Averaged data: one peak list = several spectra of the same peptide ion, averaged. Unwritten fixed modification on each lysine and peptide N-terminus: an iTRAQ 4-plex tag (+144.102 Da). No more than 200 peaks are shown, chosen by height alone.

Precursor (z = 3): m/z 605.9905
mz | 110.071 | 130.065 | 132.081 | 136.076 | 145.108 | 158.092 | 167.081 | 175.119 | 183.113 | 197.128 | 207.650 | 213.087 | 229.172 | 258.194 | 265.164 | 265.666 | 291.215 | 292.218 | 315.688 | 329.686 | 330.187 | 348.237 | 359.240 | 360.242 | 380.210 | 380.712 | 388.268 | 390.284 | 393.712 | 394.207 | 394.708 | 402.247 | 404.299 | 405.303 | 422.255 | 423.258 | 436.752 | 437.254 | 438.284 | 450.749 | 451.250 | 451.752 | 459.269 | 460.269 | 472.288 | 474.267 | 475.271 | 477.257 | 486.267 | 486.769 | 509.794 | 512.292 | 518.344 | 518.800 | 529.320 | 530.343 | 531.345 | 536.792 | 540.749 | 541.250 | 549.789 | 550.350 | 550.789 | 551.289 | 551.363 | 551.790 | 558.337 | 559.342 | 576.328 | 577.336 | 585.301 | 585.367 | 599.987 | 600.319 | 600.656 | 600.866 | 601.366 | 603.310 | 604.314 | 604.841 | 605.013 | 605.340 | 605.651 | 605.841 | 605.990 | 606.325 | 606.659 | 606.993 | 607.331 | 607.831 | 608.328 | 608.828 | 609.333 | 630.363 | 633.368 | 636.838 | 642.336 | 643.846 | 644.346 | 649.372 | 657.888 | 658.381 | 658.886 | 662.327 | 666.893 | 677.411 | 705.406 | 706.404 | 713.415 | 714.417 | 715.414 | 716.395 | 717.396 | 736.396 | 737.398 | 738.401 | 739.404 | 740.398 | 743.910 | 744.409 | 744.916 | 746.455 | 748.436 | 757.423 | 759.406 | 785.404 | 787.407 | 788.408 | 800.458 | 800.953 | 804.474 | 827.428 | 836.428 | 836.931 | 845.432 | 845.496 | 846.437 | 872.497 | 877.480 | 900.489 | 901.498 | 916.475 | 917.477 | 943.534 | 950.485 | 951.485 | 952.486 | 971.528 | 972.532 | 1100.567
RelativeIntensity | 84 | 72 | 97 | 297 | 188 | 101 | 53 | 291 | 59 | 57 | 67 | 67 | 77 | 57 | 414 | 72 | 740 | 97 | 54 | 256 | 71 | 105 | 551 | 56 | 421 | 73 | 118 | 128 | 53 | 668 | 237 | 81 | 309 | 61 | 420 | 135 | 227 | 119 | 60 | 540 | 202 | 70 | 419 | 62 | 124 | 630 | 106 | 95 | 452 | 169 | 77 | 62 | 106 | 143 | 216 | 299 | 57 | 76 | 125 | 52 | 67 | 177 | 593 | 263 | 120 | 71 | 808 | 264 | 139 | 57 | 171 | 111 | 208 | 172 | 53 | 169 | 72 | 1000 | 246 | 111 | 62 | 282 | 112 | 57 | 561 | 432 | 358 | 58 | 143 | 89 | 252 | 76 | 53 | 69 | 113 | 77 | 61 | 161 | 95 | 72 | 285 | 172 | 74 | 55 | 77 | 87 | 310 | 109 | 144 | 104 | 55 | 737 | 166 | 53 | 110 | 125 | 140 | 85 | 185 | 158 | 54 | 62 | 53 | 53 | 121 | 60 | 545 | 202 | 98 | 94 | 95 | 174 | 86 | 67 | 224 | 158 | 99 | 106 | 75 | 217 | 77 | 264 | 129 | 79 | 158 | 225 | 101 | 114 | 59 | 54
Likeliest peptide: LRDEELAELEDALR
Reliability: 99%
Mods: only the fixed ones | Formula: C74[13C]3H130N21[15N]O28 | Theoretical neutral mass: 1814.9496 Da | Cleavages seen: 12 of 13
Peaks accounted for:
* 145.108 = cleaved tag
* 158.092 = y1-NH3
* 175.119 = y1
* 207.650 = b2^2+
* 258.194 = b1
* 265.164 = b3^2+
* 265.666 = b3^2+ isotope
* 329.686 = b4^2+
* 330.187 = b4^2+ isotope
* 359.240 = y3
* 360.242 = y3 isotope
* 394.207 = b5^2+
* 394.708 = b5^2+ isotope
* 450.749 = b6^2+
* 451.250 = b6^2+ isotope
* 451.752 = b6^2+ 2nd isotope
* 474.267 = y4
* 475.271 = y4 isotope
* 486.267 = b7^2+
* 486.769 = b7^2+ isotope
* 512.292 = b3-NH3
* 529.320 = b3
* 550.789 = b8^2+
* 551.289 = b8^2+ isotope
* 551.790 = b8^2+ 2nd isotope
* 585.301 = y5-H2O
* 599.987 = prec-H2O^3+
* 600.319 = prec-H2O^3+ isotope
* 600.656 = prec-H2O^3+ 2nd isotope
* 603.310 = y5
* 604.314 = y5 isotope
* 605.990 = prec^3+
* 606.325 = prec^3+ isotope
* 606.659 = prec^3+ 2nd isotope
* 606.993 = prec^3+ 3rd isotope
* 716.395 = y6
* 717.396 = y6 isotope
* 759.406 = a5
* 787.407 = b5
* 788.408 = b5 isotope
* 827.428 = y7-H2O
* 845.432 = y7
* 846.437 = y7 isotope
* 872.497 = a6
* 900.489 = b6
* 901.498 = b6 isotope
* 916.475 = y8
* 917.477 = y8 isotope
* 943.534 = a7
* 971.528 = b7
* 972.532 = b7 isotope
* 1100.567 = b8

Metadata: The sample under study is from Plasmodium falciparum. Which fragmentation method? HCD.